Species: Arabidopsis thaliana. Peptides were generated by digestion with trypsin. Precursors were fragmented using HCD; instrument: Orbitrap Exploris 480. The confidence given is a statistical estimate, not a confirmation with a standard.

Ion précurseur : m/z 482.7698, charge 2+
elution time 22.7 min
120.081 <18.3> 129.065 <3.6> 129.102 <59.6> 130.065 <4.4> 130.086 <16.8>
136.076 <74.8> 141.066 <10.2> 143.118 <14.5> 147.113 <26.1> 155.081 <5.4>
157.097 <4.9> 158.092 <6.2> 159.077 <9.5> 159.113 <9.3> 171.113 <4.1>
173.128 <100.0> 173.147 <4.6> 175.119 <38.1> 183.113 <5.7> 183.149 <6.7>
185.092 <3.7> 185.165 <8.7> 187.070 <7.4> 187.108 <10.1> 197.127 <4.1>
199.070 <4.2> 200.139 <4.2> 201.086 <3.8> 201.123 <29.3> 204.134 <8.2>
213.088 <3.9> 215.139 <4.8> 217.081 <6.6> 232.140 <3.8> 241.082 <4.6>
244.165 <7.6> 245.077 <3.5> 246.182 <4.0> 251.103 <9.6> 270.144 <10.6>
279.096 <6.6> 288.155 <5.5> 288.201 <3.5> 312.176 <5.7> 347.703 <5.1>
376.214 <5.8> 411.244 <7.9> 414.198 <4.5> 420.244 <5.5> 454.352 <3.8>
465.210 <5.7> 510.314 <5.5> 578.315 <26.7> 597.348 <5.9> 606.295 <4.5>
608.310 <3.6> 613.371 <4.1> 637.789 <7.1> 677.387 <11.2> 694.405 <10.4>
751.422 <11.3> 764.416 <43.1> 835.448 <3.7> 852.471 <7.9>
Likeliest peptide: SLSVSASSVK [99%]
Molecular formula: C40H73N11O16 | Calculated mass: 963.5237 Da | Precursor error: +1.4 ppm | Cleavages seen: 6 of 9 | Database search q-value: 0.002 | Neutral mass: 963.525 Da | Order not fixed by the main ion series: S1-L2, S5-A6
Fragment assignments:
120.081 <18.3>(?) 129.065 <3.6>(?) 129.102 <59.6>(y1-H2O) 130.065 <4.4>(?) 130.086 <16.8>(y1-NH3)
136.076 <74.8>(?) 141.066 <10.2>(?) 143.118 <14.5>(?) 147.113 <26.1>(y1) 155.081 <5.4>(?)
157.097 <4.9>(?) 158.092 <6.2>(?) 159.077 <9.5>(?) 159.113 <9.3>(?) 171.113 <4.1>(?)
173.128 <100.0>(a2) 173.147 <4.6>(?) 175.119 <38.1>(?) 183.113 <5.7>(b2-H2O) 183.149 <6.7>(?)
185.092 <3.7>(?) 185.165 <8.7>(?) 187.070 <7.4>(?) 187.108 <10.1>(?) 197.127 <4.1>(?)
199.070 <4.2>(?) 200.139 <4.2>(?) 201.086 <3.8>(?) 201.123 <29.3>(b2) 204.134 <8.2>(?)
213.088 <3.9>(?) 215.139 <4.8>(?) 217.081 <6.6>(?) 232.140 <3.8>(?) 241.082 <4.6>(?)
244.165 <7.6>(?) 245.077 <3.5>(?) 246.182 <4.0>(y2) 251.103 <9.6>(?) 270.144 <10.6>(b3-H2O)
279.096 <6.6>(?) 288.155 <5.5>(b3) 288.201 <3.5>(?) 312.176 <5.7>(?) 347.703 <5.1>(?)
376.214 <5.8>(?) 411.244 <7.9>(?) 414.198 <4.5>(?) 420.244 <5.5>(y4) 454.352 <3.8>(?)
465.210 <5.7>(?) 510.314 <5.5>(?) 578.315 <26.7>(y6) 597.348 <5.9>(?) 606.295 <4.5>(?)
608.310 <3.6>(?) 613.371 <4.1>(?) 637.789 <7.1>(?) 677.387 <11.2>(y7) 694.405 <10.4>(?)
751.422 <11.3>(?) 764.416 <43.1>(y8) 835.448 <3.7>(?) 852.471 <7.9>(?)